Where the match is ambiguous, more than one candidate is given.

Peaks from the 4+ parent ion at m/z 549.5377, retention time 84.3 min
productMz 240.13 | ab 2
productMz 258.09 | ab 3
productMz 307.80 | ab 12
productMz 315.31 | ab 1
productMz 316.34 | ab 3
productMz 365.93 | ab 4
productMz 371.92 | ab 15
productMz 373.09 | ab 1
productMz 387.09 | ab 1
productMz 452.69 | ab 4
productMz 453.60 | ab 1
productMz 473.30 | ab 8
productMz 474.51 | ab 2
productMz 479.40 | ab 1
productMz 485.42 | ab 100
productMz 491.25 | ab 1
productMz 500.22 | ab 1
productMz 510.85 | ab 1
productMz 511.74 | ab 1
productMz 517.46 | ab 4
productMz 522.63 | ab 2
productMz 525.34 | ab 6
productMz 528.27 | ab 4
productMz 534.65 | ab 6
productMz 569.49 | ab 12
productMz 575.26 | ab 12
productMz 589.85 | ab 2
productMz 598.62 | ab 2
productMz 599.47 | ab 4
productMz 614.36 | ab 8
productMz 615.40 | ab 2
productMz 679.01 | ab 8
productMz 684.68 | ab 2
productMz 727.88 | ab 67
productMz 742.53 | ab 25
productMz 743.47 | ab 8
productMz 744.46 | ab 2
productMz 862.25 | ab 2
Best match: (tmt)-AALEQPC(cam)EGS(ph)LTRPK(tmt) (0.75) or (tmt)-AALEQPC(cam)EGSLT(ph)RPK(tmt) (0.20)
Localization is not certain.
Organism: Mus musculus
Fragment matches (best match):
* 473.30 = y2
* 365.93 = y4++
* 534.65 = y7++
* 614.36 = b4
* 307.80 = b4++
* 371.92 = b5++
* 589.85 = y8-H2O++
* 684.68 = b11-H3PO4++
* 742.53 = b5 or y11-H3PO4++
* 615.40 = b4 M+1

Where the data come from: Derived from Mus musculus. The sample: material: striatum; treatment: L-DOPA; extract: phosphopeptide enrichment (Fe-NTA). Proteolytic enzyme: trypsin. For these measurements the instrument was Orbitrap Fusion and fragmentation was done by CID. MS2 resolution: low (0.5 m/z tolerance).